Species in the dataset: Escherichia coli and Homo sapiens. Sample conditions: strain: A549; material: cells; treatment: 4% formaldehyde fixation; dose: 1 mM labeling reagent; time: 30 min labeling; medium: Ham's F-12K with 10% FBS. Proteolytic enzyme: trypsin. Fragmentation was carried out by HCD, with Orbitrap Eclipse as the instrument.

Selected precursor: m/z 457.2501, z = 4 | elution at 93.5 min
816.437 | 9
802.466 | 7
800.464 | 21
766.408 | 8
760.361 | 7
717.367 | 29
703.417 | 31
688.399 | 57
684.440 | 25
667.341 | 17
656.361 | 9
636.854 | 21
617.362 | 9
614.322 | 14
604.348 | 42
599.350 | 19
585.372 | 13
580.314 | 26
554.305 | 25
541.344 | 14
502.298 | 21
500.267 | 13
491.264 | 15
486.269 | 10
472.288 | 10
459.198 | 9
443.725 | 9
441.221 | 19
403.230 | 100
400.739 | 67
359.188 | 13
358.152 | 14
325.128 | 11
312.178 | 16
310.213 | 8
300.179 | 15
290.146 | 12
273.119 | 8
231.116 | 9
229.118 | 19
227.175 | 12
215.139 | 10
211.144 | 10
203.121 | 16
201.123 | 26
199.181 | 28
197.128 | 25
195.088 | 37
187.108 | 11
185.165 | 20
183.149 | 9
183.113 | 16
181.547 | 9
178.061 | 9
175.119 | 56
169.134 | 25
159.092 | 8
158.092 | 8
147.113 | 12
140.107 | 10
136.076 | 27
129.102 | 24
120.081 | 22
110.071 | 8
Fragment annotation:
y1 175.12
y2 290.15
y3 403.23
y4 502.30
y5 599.35
y5²⁺ 300.18
b2 195.09
b3 358.15
b4 459.20
b8²⁺ 443.73
b9²⁺ 500.27
b11²⁺ 614.32
y1-NH3 158.09
y2-NH3 273.12
b9-H2O²⁺ 491.26
internal PVL 310.21
imm(H) 110.07
imm(Y) 136.08
Interpretation: GHYTIGKEIIDPVLDR
ID confidence: secure
Other contenders: none in contention
PTMs: none; Precursor error: -1.2 ppm; Matched intensity: 32%; Bond coverage: 10 of 15; Protein: Tubulin alpha-4A chain (TUBA4A, P68366); Taxon: Homo sapiens